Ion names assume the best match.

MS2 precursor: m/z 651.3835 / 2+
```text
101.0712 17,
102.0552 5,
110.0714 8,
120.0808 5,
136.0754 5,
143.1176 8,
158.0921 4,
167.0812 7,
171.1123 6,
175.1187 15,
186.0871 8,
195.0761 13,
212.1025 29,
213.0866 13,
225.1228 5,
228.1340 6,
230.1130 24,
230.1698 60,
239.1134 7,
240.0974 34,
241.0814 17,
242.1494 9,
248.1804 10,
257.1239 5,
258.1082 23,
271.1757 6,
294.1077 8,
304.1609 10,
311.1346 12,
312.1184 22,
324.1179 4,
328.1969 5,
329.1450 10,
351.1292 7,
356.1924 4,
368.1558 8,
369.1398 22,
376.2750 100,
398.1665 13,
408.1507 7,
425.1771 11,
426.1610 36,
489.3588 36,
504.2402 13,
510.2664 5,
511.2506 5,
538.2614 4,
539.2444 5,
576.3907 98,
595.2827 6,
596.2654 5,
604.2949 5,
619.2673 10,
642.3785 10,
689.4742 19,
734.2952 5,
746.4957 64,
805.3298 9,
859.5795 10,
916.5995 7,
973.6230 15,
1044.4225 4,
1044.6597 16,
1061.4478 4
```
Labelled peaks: y1 = 376.2750 | y2 = 489.3588 | y3 = 576.3907 | y4 = 689.4742 | y5 = 746.4957 | y6 = 859.5795 | y7 = 916.5995 | y8 = 973.6230 | y9 = 1044.6597 | b2 = 258.1082 | b3 = 329.1450 | b2-H2O = 240.0974 | b2-NH3 = 241.0814 | b3-H2O = 311.1346 | b3-NH3 = 312.1184 | b4-H2O = 368.1558 | b4-NH3 = 369.1398 | b5-H2O = 425.1771 | b5-NH3 = 426.1610 | b6-H2O = 538.2614 | b6-NH3 = 539.2444 | b7-H2O = 595.2827 | b7-NH3 = 596.2654 | a1 = 101.0712 | a2 = 230.1130 | prec-H2O²⁺ = 642.3785 | internal GL-CO = 143.1176 | internal GL = 171.1123 | internal AGG = 186.0871 | internal GGL = 228.1340 | imm(E) = 102.0552 | cleaved tag = 230.1698
Candidates, best first:
1) QEAGGLGISIK[+229.1629]: 0.99
Modifications: a TMT 6/10/11-plex tag on K11; Elemental formula: C54[13C]4H101N14[15N]O18; Calculated monoisotopic mass: 1300.7554 Da; Mass error: -2.2 ppm; Matched intensity: 73%; Bond coverage: 9 of 10; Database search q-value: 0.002; From protein: Beta-2-syntrophin (Sntb2, Q61235); Residues: 101-111; Observed mass: 1300.752 Da; Stretches of unproven order: Q1-E2

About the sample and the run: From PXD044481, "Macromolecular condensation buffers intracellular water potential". Species sampled: Mus musculus. Conditions of this sample: material: primary lung fibroblasts; tmt channels: control, hypoosmotic, hyperosmotic, low temperature, high temperature (duplicates) mixed in one run. Digestion of the proteins employed trypsin. For these measurements the instrument was Q Exactive and fragmentation was done by HCD.